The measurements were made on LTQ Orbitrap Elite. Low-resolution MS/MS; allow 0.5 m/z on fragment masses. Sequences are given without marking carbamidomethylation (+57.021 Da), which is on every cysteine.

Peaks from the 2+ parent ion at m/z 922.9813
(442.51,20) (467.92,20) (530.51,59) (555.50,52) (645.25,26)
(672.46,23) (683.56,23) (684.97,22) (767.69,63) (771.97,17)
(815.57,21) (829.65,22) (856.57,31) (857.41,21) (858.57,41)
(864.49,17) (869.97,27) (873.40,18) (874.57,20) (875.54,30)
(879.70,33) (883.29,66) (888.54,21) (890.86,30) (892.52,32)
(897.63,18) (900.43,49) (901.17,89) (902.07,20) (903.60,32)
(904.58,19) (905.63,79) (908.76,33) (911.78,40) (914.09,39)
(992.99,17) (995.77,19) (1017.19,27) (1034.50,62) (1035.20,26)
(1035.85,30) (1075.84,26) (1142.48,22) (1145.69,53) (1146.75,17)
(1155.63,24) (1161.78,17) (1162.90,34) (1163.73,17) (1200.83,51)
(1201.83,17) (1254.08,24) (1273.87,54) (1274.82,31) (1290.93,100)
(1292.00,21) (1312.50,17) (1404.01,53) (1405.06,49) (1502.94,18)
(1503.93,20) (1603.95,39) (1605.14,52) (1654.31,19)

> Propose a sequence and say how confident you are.
* LKTVIQQCNDDEILR	very strong

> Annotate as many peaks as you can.
ion	m/z
y10	1290.93
y8	1034.50
y4	530.51
y11	1404.01
b5	555.50
b10	1200.83
y11 isotope	1405.06
prec-H2O(2+)	914.09
y13	1603.95
y9	1162.90
b6	683.56
y10 isotope	1292.00
y12 isotope	1503.93
b4	442.51
y7	874.57
y12	1502.94
b10 isotope	1201.83
y9 isotope	1163.73

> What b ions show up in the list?
b4, b5, b6 and b10.

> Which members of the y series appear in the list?
y4, y7, y8, y9, y10, y11, y12 and y13.

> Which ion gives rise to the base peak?
m/z 1290.93 represents y10, namely the last 10 residues (QQCNDDEILR), charge 1+.